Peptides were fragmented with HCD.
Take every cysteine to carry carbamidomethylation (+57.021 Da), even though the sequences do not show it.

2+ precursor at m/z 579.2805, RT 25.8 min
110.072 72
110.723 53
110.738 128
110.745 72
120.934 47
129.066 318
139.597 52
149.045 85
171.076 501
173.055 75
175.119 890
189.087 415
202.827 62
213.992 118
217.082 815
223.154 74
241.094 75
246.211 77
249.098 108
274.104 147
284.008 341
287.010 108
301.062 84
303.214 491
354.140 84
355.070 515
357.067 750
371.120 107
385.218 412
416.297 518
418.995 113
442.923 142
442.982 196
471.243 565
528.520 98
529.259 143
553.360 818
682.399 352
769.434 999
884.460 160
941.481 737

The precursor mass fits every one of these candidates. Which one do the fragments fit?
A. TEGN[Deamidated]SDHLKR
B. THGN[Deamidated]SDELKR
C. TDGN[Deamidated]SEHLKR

Best fit: C
For the b and y ions, the match counts are 4 for A, 3 for B and 12 for C.

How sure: 99%
Peak annotations: 110.072: H immonium, 173.055: DG internal, 175.119: y1+, 189.087: a2+, 217.082: b2+, 274.104: b3+, 303.214: y2+, 354.140: SEH internal, 371.120: b4-H2O+, 385.218: y6++, 416.297: y3+, 471.243: y8++, 553.360: y4+, 682.399: y5+, 769.434: y6+, 884.460: y7+, 941.481: y8+